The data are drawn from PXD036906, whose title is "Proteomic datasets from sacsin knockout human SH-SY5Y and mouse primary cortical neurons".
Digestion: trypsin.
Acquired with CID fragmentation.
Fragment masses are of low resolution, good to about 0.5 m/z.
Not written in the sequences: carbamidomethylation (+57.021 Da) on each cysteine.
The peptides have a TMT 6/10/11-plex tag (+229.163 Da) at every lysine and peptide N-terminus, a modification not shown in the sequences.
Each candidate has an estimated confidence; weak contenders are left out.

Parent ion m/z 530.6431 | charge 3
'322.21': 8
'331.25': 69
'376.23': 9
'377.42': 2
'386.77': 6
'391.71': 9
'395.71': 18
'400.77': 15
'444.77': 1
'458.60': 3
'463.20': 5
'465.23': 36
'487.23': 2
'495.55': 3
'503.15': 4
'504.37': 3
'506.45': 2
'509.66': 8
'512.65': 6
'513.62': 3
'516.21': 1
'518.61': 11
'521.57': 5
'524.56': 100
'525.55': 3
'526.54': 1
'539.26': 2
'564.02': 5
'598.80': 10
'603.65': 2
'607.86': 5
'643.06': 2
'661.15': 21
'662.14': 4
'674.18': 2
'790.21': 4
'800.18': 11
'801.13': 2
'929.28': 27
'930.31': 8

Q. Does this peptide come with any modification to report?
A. Negative.

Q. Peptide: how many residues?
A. Number of residues: 10.

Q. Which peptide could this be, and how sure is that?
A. LQETVEPTSK
Match probability: 99%

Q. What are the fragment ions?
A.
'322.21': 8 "unknown"
'331.25': 69 "y4^2+"
'376.23': 9 "y1"
'377.42': 2 "y1 isotope"
'386.77': 6 "unknown"
'391.71': 9 "b5-H2O^2+"
'395.71': 18 "y5^2+"
'400.77': 15 "b5^2+"
'444.77': 1 "unknown"
'458.60': 3 "unknown"
'463.20': 5 "y2"
'465.23': 36 "b6^2+"
'487.23': 2 "unknown"
'495.55': 3 "y7^2+"
'503.15': 4 "unknown"
'504.37': 3 "unknown"
'506.45': 2 "unknown"
'509.66': 8 "unknown"
'512.65': 6 "unknown"
'513.62': 3 "unknown"
'516.21': 1 "unknown"
'518.61': 11 "unknown"
'521.57': 5 "unknown"
'524.56': 100 "p-H2O^3+"
'525.55': 3 "unknown"
'526.54': 1 "unknown"
'539.26': 2 "unknown"
'564.02': 5 "unknown"
'598.80': 10 "b9-H2O^2+"
'603.65': 2 "unknown"
'607.86': 5 "b9^2+"
'643.06': 2 "unknown"
'661.15': 21 "y4"
'662.14': 4 "y4 isotope"
'674.18': 2 "unknown"
'790.21': 4 "y5"
'800.18': 11 "b5"
'801.13': 2 "b5 isotope"
'929.28': 27 "b6"
'930.31': 8 "b6 isotope"

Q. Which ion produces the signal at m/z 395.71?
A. The ion observed at m/z 395.71 is y5^2+. It represents the last 5 residues (EPTSK), charge 2+.

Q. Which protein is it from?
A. Nuclear autoantigenic sperm protein (Nasp, Q99MD9), residues 194 to 203.